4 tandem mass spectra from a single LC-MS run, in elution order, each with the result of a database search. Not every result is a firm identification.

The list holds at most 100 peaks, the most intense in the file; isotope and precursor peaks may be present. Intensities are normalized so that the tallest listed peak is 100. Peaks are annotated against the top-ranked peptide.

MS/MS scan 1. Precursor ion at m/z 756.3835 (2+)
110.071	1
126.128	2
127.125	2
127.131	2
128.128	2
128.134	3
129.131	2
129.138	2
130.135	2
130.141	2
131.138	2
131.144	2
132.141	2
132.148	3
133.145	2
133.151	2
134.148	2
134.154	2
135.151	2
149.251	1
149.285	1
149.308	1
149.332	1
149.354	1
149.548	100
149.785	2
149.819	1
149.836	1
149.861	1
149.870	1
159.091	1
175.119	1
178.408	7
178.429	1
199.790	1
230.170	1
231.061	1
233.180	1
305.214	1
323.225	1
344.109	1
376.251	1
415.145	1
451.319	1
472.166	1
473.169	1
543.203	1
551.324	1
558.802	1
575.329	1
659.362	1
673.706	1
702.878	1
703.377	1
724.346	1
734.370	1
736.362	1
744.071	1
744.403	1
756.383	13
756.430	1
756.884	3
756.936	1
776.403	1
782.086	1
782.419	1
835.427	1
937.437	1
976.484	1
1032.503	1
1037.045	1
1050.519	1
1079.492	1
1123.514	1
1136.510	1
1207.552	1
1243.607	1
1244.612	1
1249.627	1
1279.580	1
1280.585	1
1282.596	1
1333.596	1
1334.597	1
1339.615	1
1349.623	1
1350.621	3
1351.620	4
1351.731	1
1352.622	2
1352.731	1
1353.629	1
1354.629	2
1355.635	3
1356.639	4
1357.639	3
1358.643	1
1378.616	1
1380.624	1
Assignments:
756.383: precursor 2+
132.148: reporter ion
128.134: reporter ion
756.884: precursor 2+ isotope
131.144: reporter ion
133.151: reporter ion
129.131: reporter ion
129.138: reporter ion
127.125: reporter ion
130.141: reporter ion
132.141: reporter ion
134.154: reporter ion
134.148: reporter ion
135.151: reporter ion
128.128: reporter ion
127.131: reporter ion
131.138: reporter ion
133.145: reporter ion
126.128: reporter ion
130.135: reporter ion
175.119: y1
736.362: b4
376.251: b1
1136.510: y9
305.214: intact tag
776.403: y6
835.427: b5
1050.519: b7
159.091: imm W
976.484: y8
1032.503: b7-H2O
Sequence: [TMTpro]-AC[Carbamidomethyl]AEVSQWTR
Certainty: 0.60

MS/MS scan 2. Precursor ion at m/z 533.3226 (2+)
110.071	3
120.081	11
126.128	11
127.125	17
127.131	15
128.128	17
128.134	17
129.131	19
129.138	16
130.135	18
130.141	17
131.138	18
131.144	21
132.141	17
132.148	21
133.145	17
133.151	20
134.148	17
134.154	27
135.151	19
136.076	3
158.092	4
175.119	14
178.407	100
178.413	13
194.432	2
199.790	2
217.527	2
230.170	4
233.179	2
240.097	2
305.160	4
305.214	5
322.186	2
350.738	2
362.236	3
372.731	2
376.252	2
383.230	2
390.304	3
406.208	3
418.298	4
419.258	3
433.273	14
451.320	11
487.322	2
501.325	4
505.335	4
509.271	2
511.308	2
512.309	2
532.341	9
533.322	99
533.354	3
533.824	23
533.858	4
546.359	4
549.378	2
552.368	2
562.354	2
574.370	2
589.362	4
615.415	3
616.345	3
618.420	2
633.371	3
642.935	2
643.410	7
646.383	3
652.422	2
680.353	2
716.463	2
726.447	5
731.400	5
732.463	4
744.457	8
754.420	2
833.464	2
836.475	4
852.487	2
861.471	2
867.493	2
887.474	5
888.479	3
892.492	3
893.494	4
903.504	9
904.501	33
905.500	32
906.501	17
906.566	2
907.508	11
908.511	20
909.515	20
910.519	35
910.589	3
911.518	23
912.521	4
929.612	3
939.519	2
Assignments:
533.322: precursor 2+
134.154: reporter ion
533.824: precursor 2+ isotope
131.144: reporter ion
132.148: reporter ion
133.151: reporter ion
129.131: reporter ion
135.151: reporter ion
131.138: reporter ion
130.135: reporter ion
130.141: reporter ion
132.141: reporter ion
133.145: reporter ion
128.134: reporter ion
127.125: reporter ion
134.148: reporter ion
128.128: reporter ion
129.138: reporter ion
127.131: reporter ion
175.119: y1
433.273: b2
126.128: reporter ion
120.081: imm F
744.457: b5
643.410: b4
305.214: intact tag
726.447: b5-H2O
305.160: y2-NH3
158.092: y1-NH3
616.345: y5-NH3
406.208: y3-NH3
615.415: a4
633.371: y5
362.236: b1
322.186: y2
716.463: a5
Sequence: [TMTpro]-GAPLTFR
Certainty: 0.55

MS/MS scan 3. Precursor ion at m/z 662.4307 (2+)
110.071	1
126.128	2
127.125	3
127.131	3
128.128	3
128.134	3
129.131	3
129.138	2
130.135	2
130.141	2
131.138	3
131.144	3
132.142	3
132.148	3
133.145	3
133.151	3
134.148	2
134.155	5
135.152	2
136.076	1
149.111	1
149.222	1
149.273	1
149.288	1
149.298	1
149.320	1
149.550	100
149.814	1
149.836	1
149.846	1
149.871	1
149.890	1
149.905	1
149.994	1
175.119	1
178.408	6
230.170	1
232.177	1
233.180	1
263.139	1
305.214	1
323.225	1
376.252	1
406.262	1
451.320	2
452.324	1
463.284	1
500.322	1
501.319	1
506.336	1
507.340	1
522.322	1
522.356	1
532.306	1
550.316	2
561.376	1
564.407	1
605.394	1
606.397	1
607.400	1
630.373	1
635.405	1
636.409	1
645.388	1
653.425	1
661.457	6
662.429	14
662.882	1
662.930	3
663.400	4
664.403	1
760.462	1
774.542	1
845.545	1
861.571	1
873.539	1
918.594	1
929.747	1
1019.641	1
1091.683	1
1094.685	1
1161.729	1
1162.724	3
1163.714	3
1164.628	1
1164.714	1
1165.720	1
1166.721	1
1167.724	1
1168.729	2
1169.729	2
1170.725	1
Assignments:
662.429: precursor 2+
134.155: reporter ion
662.930: precursor 2+ isotope
128.128: reporter ion
131.144: reporter ion
128.134: reporter ion
127.125: reporter ion
129.131: reporter ion
132.148: reporter ion
131.138: reporter ion
127.131: reporter ion
133.145: reporter ion
132.142: reporter ion
133.151: reporter ion
451.320: y1
130.141: reporter ion
126.128: reporter ion
129.138: reporter ion
135.152: reporter ion
130.135: reporter ion
550.316: b3
134.148: reporter ion
406.262: b1
305.214: intact tag
645.388: b4-H2O
873.539: b6
918.594: y6
564.407: y2
774.542: y4
463.284: b2
845.545: a6
861.571: y5
760.462: b5
532.306: b3-H2O
452.324: y1 isotope
653.425: precursor-H2O 2+
522.322: a3
Sequence: [TMTpro]-TGSIPLK[TMTpro]
Certainty: 0.65

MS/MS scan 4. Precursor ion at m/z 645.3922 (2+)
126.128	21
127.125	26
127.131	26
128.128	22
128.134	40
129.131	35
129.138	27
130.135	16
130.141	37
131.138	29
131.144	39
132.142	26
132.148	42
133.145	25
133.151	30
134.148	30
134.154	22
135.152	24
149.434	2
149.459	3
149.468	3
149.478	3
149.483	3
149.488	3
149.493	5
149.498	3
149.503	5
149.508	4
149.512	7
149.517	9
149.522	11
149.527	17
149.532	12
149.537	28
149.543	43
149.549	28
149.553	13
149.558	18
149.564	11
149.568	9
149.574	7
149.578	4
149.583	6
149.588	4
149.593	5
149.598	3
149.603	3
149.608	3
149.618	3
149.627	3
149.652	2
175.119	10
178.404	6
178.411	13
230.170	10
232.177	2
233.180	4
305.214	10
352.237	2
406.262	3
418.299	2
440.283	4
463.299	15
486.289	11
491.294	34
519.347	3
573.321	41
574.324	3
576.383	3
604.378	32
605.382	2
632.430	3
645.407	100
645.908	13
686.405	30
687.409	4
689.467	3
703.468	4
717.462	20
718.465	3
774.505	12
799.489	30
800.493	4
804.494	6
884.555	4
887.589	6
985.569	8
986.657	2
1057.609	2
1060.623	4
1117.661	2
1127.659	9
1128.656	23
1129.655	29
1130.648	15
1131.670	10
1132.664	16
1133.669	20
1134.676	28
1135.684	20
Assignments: none
Sequence: none found

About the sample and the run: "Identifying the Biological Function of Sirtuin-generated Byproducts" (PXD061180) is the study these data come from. In terms of species, the sample is from Homo sapiens. The sample: strain: HCT116; material: cell lysate; extract: soluble fraction after 48-58 °C heat gradient; multiplexed treatments: water control, O-acetyl-ADP-ribose, ADP-ribose, nicotinamide, NAD, AMP (1 mM each). The proteins were cleaved with trypsin. Fragmentation was carried out by HCD, with Orbitrap Fusion Lumos as the instrument.